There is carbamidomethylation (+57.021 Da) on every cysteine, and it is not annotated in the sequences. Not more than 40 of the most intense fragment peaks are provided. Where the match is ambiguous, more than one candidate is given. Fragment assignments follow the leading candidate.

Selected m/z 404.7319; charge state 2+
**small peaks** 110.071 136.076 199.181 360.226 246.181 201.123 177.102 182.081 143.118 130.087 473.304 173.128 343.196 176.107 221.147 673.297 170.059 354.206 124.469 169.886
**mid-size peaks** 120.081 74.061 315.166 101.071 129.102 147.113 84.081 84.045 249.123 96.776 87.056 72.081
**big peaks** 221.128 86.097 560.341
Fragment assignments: 72.081 is immonium V | 74.061 is a1+ | 84.081 is immonium K-NH3 | 86.097 is immonium L/I | 87.056 is immonium N | 120.081 is immonium F | 129.102 is y1-H2O+ | 130.087 is y1-NH3+ | 147.113 is y1+ | 173.128 is internal SL-CO | 201.123 is internal SL | 221.128 is a2+ | 246.181 is y2+ | 249.123 is b2+ | 315.166 is internal SLN | 343.196 is y3-NH3+ | 354.206 is y6++ | 360.226 is y3+ | 473.304 is y4+ | 560.341 is y5+
Putative peptide: TFSLNVK (secure, 98%)
Theoretical neutral mass: 807.4491 Da
Bond coverage: 6 of 6
Order taken from the database: none

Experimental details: Species listed for the study: Escherichia coli and Bacillus subtilis subsp. subtilis 6051-HGW. Recorded for this sample: strain: ATCC 6051; material: cells; medium: Bacillus minimal medium with glucose; treatment: glucose-2-13C labeling; dose: 0% 13C2 glucose (natural abundance). Digest: trypsin. Note that the data were acquired on Q Exactive Plus with HCD fragmentation.